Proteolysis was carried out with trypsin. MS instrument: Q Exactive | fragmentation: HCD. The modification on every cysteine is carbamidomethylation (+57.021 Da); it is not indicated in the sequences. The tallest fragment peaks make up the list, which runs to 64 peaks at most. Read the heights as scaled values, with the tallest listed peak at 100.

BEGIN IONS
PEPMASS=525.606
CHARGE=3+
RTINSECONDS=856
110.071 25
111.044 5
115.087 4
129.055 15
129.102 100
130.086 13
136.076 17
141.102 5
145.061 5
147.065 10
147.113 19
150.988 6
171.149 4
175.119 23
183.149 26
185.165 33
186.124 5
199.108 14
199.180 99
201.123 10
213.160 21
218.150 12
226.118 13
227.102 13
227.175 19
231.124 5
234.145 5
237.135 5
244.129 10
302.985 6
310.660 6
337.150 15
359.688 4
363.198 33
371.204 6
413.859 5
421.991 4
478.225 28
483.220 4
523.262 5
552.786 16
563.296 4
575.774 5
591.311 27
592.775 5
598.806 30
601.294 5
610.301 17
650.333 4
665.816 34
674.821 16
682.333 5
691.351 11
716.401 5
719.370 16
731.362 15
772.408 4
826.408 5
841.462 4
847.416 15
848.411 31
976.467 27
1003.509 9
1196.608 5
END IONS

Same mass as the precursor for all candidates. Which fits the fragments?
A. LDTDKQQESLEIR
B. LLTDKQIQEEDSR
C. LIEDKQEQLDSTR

LIEDKQEQLDSTR, candidate C. Per candidate, the matched b and y ions number 2 for A, 4 for B and 12 for C.

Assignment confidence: firm
Assignments:
* 175.119 = y1
* 199.180 = a2
* 227.175 = b2
* 244.129 = internal DK
* 363.198 = y3
* 478.225 = y4
* 552.786 = y9²⁺
* 591.311 = y5
* 601.294 = y10-H2O²⁺
* 610.301 = y10²⁺
* 665.816 = y11-H2O²⁺
* 674.821 = y11²⁺
* 719.370 = y6
* 731.362 = y12²⁺
* 848.411 = y7
* 976.467 = y8
Probable co-eluting peptide: GAKHEPAPIPEEGKWVHSK, 4+, precursor 525.03. Ions: y1 147.113, y2 234.145, y3 371.204, b5 523.262, b7 691.351, y7 841.462, y10 1196.608